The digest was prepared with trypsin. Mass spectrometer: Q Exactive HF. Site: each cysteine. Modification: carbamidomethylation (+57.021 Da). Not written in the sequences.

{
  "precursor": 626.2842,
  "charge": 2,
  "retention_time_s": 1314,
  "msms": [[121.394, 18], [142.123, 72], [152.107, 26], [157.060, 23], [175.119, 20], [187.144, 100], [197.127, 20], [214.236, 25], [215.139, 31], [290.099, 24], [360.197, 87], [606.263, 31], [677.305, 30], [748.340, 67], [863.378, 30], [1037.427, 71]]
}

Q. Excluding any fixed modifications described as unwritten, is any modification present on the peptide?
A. None.

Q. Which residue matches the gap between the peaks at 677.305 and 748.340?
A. The interval measures 71.035 and matches alanine (A), residue mass 71.037.

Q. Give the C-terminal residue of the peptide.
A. Arginine [R].

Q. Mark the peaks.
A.
y1 175.12
a2 187.14
b2-H2O 197.13
b2 215.14
internal SSD 290.10
y3 360.20
y5 606.26
y6 677.31
y7 748.34
y8 863.38
y10 1037.43

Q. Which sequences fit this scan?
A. LTSSDAAMDNAR
Posterior probability: 0.99

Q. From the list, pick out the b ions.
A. b2.

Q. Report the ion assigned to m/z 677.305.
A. m/z 677.305 represents y6, namely the last 6 residues (AMDNAR), charge 1+.

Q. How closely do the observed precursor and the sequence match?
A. Error -1.8 ppm vs. calculated m/z 626.2853.

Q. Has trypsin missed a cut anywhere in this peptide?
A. The peptide contains none.